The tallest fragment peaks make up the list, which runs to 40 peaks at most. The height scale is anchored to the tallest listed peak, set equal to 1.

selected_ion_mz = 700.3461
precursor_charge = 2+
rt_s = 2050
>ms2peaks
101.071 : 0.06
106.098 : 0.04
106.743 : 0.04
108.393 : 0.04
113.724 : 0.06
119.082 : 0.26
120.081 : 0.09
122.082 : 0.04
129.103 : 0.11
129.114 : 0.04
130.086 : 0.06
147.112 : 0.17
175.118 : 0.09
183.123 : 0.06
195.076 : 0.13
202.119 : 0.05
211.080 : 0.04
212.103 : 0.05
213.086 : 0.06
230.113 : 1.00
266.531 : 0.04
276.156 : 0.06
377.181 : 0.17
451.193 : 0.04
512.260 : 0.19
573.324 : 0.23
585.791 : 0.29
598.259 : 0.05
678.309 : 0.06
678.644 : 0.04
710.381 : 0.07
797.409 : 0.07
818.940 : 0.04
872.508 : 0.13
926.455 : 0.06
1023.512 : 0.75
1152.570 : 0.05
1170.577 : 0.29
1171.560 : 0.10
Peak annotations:
- y1, 147.11
- y2, 276.16
- y5, 573.32
- y6, 710.38
- y7, 797.41
- y8, 926.46
- y9, 1023.51
- y9++, 512.26
- y10, 1170.58
- y10++, 585.79
- b2, 230.11
- b3, 377.18
- y1-H2O, 129.10
- y1-NH3, 130.09
- y10-H2O, 1152.57
- b2-H2O, 212.10
- b2-NH3, 213.09
- a2, 202.12
- PESH internal, 451.19
- imm. Q, 101.07
- imm. F, 120.08
ID: TQFPESHPTVEK
Certainty: 0.99
Elemental formula: C62H94N16O21 | Mass error: -0.2 ppm | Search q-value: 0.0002 | Precursor neutral mass: 1398.678 Da | Residues whose order the peaks leave open: T1-Q2, P8-V10

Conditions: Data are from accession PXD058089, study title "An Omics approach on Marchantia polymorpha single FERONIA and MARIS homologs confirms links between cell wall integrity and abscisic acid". The sample analysed here came from Marchantia polymorpha. Conditions of this sample: run type: fraction series; material: thallus with rhizoids; pooled conditions: Tak-1, Tak-2, Mpfer-1, Mpmri-1; extract: strong cation exchange fractionation; fraction: SCX fraction 6. Digestion enzyme: trypsin. Setup: Q Exactive Plus, HCD.